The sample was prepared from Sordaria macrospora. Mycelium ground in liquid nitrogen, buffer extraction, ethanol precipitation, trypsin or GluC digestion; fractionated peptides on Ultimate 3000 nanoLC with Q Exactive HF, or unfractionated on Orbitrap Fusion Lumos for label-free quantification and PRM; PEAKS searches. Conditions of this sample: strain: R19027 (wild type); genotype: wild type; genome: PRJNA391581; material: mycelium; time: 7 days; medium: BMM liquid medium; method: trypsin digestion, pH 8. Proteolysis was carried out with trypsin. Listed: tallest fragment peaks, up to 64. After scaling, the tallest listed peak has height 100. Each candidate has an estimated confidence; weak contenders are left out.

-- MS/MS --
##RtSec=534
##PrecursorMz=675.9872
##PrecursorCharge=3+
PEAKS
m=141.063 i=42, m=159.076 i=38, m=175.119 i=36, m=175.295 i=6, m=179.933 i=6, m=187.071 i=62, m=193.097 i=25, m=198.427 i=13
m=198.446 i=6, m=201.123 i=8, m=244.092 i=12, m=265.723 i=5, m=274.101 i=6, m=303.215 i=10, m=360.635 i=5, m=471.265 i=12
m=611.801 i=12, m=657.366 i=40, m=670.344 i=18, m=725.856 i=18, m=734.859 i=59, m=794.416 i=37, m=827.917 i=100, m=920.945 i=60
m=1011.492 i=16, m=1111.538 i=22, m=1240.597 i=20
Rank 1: GEGESVEVQTSEHGPAEKR
P(correct): 90%
Calculated monoisotopic mass: 2024.9399 Da
Mass error: -0.1 ppm
Source protein: UBA domain-containing protein (SMACR_03098, A0A8S8ZBP8)
Residues: 777-795
Peak assignments: 159.076 a(2), 175.119 y(1), 187.071 b(2), 244.092 b(3), 274.101 internal GES, 303.215 y(2), 657.366 y(6), 1111.538 y(10)